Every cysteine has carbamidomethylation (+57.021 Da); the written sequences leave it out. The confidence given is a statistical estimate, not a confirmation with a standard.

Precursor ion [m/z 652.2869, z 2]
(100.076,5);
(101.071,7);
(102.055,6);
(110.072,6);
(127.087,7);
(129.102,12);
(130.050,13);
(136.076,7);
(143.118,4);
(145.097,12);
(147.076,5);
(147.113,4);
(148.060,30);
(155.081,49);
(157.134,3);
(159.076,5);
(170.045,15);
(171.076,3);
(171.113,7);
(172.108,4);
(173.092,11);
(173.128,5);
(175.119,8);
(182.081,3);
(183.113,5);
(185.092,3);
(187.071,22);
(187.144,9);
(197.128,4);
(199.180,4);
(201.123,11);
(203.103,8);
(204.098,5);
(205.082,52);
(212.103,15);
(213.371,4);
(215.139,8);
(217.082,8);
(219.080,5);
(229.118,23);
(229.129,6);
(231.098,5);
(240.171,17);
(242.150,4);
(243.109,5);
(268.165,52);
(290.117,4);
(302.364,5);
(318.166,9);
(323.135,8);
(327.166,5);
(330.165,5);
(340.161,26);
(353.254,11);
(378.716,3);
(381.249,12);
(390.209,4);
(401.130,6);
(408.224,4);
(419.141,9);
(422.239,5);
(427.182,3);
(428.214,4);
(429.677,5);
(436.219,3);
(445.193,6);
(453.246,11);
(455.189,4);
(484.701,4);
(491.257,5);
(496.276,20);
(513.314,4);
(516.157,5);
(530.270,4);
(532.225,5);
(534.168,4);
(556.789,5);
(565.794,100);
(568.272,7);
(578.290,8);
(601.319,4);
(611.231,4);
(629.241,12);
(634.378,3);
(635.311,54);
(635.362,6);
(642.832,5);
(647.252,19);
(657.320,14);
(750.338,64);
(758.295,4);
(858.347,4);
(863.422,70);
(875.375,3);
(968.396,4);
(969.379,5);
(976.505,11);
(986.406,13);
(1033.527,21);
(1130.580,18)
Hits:
1. LDTDSDPNQLGQ[Deamidated], 0.99
Modifications: deamidation on Q12 | Calculated mass: 1302.5576 Da
Peak annotations:
| m/z | ion |
|---|---|
| 101.071 | imm. Q |
| 130.050 | y1-H2O |
| 148.060 | y1 |
| 187.071 | y2-H2O |
| 201.123 | a2 |
| 205.082 | y2 |
| 229.118 | b2 |
| 318.166 | y3 |
| 330.165 | b3 |
| 427.182 | b4-H2O |
| 428.214 | y4-H2O |
| 445.193 | b4 |
| 532.225 | b5 |
| 629.241 | b6-H2O |
| 647.252 | b6 |
| 657.320 | y6 |
| 858.347 | b8 |
| 968.396 | b9-H2O |
| 969.379 | b9-NH3 |
| 986.406 | b9 |

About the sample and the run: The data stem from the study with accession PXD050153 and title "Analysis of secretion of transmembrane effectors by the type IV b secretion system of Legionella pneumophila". Sample from Legionella pneumophila. Proteolysis: trypsin. The mass spectrometer used was Q Exactive, with HCD as the fragmentation method.